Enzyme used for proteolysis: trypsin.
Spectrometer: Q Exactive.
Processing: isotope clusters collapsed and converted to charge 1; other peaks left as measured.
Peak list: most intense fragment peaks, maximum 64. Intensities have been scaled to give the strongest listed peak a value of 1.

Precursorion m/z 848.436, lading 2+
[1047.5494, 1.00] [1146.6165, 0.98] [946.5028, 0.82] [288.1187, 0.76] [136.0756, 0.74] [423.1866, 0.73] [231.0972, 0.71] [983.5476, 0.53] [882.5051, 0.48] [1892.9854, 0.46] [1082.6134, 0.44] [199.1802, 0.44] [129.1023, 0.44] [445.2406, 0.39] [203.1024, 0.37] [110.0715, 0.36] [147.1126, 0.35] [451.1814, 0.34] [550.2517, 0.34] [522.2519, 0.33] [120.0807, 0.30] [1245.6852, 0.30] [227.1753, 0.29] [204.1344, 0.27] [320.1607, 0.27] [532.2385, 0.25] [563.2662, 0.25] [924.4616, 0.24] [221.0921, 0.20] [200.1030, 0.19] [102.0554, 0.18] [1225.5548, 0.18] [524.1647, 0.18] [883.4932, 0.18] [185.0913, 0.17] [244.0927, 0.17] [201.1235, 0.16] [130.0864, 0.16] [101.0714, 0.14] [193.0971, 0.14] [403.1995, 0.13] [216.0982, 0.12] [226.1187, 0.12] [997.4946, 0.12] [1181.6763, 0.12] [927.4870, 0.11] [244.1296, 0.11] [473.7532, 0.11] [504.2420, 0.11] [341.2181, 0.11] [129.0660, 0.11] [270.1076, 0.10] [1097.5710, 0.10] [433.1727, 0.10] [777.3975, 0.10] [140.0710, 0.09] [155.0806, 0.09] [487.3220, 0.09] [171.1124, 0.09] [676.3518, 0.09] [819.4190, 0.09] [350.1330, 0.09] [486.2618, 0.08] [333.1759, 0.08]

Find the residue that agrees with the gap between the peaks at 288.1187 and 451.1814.
The gap comes to 163.0627. The residue that fits is tyrosine (Y), residue mass 163.0633.

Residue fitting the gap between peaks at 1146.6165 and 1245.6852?
Observed 99.0687, residue mass 99.0684, matched to valine (V).

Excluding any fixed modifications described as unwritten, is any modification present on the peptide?
Yes, specifically oxidation on M11.

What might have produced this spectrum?
TEGYVVTPNTM(+15.99)NLLK (99%)

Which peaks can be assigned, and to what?
  1047.5494 y9
  1146.6165 y10
  946.5028 y8
  288.1187 b3
  136.0756 imm Y
  423.1866 a4
  231.0972 b2
  983.5476 y9-CH4SO
  882.5051 y8-CH4SO
  1082.6134 y10-CH4SO
  199.1802 internal LL-CO
  129.1023 y1-H2O
  203.1024 a2
  147.1126 y1
  451.1814 b4
  550.2517 b5
  522.2519 a5
  1245.6852 y11
  227.1753 internal LL
  320.1607 internal GYV
  532.2385 b5-H2O
  221.0921 internal GY
  102.0554 imm E
  201.1235 internal VT
  130.0864 y1-NH3
  193.0971 internal GY-CO
  216.0982 internal NT
  473.7532 y8^2
  341.2181 internal NLL
  270.1076 b3-H2O
  433.1727 b4-H2O
  487.3220 y4
  350.1330 internal EGY

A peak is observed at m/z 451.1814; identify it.
The peak at m/z 451.1814 is b4: the first 4 residues (TEGY), charge 1+.

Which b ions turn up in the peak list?
b2, b3, b4 and b5.